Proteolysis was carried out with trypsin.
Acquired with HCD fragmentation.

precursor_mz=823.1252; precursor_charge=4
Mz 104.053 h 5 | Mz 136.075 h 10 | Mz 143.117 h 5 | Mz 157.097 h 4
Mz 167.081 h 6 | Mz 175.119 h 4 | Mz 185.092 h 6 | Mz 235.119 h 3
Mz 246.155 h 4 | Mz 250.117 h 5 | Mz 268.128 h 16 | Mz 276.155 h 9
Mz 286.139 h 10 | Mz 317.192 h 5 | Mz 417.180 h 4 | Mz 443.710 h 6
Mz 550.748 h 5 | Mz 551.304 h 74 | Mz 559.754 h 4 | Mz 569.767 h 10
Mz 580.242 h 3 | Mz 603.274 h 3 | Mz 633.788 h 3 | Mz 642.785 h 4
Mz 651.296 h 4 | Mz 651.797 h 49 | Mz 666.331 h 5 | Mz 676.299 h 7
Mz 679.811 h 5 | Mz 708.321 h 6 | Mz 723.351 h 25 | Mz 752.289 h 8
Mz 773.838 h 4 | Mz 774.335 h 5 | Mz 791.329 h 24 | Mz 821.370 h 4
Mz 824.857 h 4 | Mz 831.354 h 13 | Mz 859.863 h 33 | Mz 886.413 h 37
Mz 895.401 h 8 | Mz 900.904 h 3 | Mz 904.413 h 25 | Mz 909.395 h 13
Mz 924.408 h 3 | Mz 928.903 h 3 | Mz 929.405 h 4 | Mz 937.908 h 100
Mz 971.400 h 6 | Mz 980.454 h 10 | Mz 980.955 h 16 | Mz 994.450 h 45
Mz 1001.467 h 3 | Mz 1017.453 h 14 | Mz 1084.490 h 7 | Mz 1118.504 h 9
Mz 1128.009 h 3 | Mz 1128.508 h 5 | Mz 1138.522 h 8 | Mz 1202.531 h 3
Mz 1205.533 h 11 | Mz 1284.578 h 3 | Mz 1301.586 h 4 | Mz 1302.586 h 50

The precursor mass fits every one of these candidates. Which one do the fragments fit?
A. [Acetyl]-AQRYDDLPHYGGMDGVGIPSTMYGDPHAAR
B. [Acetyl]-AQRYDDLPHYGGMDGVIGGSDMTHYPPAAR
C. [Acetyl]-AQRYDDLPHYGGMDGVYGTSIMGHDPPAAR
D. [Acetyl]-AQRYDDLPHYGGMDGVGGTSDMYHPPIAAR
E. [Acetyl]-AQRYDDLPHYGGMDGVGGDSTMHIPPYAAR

It's A: [Acetyl]-AQRYDDLPHYGGMDGVGIPSTMYGDPHAAR. Matched b and y ions by option: 33 for A, 20 for B, 17 for C, 18 for D and 18 for E.

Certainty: very high, 99%
Assigned peaks:
| m/z | ion |
|---|---|
| 175.119 | y(1) |
| 246.155 | y(2) |
| 317.192 | y(3) |
| 551.304 | y(5) |
| 276.155 | y(5)^2 |
| 666.331 | y(6) |
| 723.351 | y(7) |
| 886.413 | y(8) |
| 443.710 | y(8)^2 |
| 1017.453 | y(9) |
| 1118.504 | y(10) |
| 559.754 | y(10)^2 |
| 1205.533 | y(11) |
| 603.274 | y(11)^2 |
| 1302.586 | y(12) |
| 651.797 | y(12)^2 |
| 676.299 | b(5) |
| 791.329 | b(6) |
| 904.413 | b(7) |
| 1001.467 | b(8) |
| 1138.522 | b(9) |
| 569.767 | b(9)^2 |
| 1301.586 | b(10) |
| 651.296 | b(10)^2 |
| 679.811 | b(11)^2 |
| 708.321 | b(12)^2 |
| 773.838 | b(13)^2 |
| 831.354 | b(14)^2 |
| 859.863 | b(15)^2 |
| 909.395 | b(16)^2 |
| 937.908 | b(17)^2 |
| 994.450 | b(18)^2 |
| 1202.531 | b(22)^2 |
| 550.748 | y(10)-18^2 |
| 642.785 | b(10)-17^2 |
| 928.903 | b(17)-18^2 |
| 1128.009 | b(21)-18^2 |
| 1128.508 | b(21)-17^2 |
| 157.097 | internal GV |
| 167.081 | internal PS-18 |
| 185.092 | internal PS |
| 235.119 | internal PH |
| 268.128 | internal PST-18 |
| 286.139 | internal PST |
| 417.180 | internal PSTM |
| 580.242 | internal PSTMY |
| 104.053 | immonium M |
| 136.075 | immonium Y |
| 774.335 | b(13)^2 iso1 |
| 929.405 | b(17)-18^2 iso1 |